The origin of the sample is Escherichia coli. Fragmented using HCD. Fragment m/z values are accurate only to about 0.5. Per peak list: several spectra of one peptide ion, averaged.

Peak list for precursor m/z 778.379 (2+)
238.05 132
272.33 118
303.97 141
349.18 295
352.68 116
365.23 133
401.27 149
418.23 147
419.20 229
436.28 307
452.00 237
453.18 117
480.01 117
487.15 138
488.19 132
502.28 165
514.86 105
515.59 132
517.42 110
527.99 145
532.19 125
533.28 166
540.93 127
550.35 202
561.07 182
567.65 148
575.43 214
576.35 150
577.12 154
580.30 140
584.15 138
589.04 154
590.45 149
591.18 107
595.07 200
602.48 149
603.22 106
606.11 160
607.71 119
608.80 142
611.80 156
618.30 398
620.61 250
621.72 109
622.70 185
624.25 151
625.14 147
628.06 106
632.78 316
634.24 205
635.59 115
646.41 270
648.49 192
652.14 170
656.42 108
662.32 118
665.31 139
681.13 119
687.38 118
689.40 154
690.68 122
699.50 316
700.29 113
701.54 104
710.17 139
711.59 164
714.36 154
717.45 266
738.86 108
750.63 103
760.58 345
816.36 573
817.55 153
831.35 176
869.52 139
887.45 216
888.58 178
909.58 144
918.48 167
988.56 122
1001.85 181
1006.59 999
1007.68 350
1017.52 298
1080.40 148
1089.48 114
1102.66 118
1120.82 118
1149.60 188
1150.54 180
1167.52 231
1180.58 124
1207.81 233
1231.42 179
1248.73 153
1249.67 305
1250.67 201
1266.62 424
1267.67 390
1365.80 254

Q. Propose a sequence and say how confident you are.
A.
#1 ANYSNPPAHGASVVAT, probability 99%

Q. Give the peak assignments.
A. {"349.18": "b3", "418.23": "b4-H2O", "419.20": "b4-NH3", "436.28": "b4", "532.19": "b5-H2O", "533.28": "b5-NH3", "550.35": "b5", "561.07": "y12^2", "909.58": "y10", "1006.59": "y11", "1007.68": "y11 iso1", "1120.82": "y12", "1149.60": "b12-H2O", "1167.52": "b12", "1207.81": "y13", "1248.73": "b13-H2O", "1249.67": "b13-NH3", "1250.67": "b13-NH3 iso1", "1266.62": "b13", "1267.67": "b13 iso1", "1365.80": "b14"}

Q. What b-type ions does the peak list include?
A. b3, b4, b5, b12, b13 and b14.

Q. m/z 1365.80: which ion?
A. The ion observed at m/z 1365.80 is b14. It represents the first 14 residues (ANYSNPPAHGASVV), charge 1+.

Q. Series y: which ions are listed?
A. y10, y11, y12 and y13.